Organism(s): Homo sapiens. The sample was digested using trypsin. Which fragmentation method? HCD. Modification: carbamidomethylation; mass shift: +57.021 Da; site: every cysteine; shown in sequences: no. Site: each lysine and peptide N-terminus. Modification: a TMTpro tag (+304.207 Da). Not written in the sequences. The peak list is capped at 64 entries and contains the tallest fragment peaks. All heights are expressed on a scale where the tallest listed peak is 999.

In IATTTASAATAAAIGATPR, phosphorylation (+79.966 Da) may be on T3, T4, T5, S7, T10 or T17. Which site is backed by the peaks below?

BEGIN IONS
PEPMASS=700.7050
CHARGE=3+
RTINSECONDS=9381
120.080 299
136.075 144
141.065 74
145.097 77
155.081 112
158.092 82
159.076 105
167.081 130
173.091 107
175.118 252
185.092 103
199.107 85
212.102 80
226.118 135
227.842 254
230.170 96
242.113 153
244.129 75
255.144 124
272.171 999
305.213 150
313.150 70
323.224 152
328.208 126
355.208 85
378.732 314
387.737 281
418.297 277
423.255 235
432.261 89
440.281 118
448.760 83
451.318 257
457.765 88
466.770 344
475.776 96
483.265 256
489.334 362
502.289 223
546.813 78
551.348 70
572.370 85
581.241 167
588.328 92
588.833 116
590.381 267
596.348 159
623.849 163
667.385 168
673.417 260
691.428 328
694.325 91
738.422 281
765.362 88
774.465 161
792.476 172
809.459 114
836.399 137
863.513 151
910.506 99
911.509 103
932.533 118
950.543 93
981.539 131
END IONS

The site that agrees with y5 at 581.241, y6 at 694.325 and y8 at 836.399 is T17 and not T10. On the basis of y5 at 581.241, y8 at 836.399 and b7 at 950.543, the site that fits is T17, not S7. The signal assigned to y5 at 581.241, b5 at 792.476 and b6 at 863.513 is compatible with T17 and not with T5. IATTTASAATAAAIGAT[+79.9663]PR, with T17 as the site.

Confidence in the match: 99%
Annotation: 272.17 = y2; 489.33 = b2; 691.43 = b4; 738.42 = y8-H3PO4; 418.30 = b1; 590.38 = b3; 673.42 = b4-H2O; 483.27 = y5-H3PO4; 175.12 = y1; 792.48 = b5; 667.39 = y7-H3PO4; 581.24 = y5; 774.47 = b5-H2O; 596.35 = y6-H3PO4; 863.51 = b6; 305.21 = cleaved tag; 836.40 = y8; 226.12 = internal AAT-H2O; 981.54 = y11-H3PO4; 255.14 = y2-NH3; 932.53 = b7-H2O; 809.46 = y9-H3PO4; 155.08 = internal AT-H2O; 173.09 = internal AT; 159.08 = internal AS; 911.51 = y10-H3PO4 isotope; 910.51 = y10-H3PO4; 950.54 = b7; 694.33 = y6; 765.36 = y7; 355.21 = y3-H3PO4; 572.37 = b3-H2O; 158.09 = y1-NH3; 145.10 = internal AT-CO; 244.13 = internal AAT; 141.07 = internal AS-H2O